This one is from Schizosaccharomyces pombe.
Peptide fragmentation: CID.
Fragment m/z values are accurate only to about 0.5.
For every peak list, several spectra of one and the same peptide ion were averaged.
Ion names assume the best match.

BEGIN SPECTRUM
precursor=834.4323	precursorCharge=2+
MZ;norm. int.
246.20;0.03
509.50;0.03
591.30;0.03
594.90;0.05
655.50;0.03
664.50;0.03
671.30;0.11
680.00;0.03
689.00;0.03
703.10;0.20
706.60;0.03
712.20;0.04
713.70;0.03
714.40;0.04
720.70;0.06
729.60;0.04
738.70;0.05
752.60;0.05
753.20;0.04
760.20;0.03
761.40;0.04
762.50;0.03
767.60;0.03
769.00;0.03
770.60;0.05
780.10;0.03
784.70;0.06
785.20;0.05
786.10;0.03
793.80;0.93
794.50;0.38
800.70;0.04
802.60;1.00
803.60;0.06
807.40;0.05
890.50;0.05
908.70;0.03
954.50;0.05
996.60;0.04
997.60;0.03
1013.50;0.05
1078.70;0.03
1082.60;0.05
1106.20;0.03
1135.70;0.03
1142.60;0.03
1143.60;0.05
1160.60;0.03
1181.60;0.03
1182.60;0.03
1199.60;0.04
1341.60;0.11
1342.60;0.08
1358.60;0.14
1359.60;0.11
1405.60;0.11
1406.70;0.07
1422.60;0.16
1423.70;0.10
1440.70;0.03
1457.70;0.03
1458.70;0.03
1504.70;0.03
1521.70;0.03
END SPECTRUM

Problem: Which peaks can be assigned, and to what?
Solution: {"246.20": "y2", "664.50": "y11 2+", "770.60": "y13 2+", "802.60": "y6", "803.60": "y6 M+1", "996.60": "b9-NH3", "997.60": "b9-NH3 M+1", "1013.50": "b9", "1143.60": "b10-NH3", "1160.60": "b10", "1181.60": "y10-H2O", "1199.60": "y10", "1405.60": "b12-NH3", "1406.70": "b12-NH3 M+1", "1422.60": "b12", "1423.70": "b12 M+1", "1504.70": "b13-NH3"}

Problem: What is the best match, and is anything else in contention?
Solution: {"QLVQGPRSFFM(+15.99)DVK": "99%"}

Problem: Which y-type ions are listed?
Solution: y2, y6, y10, y11 and y13.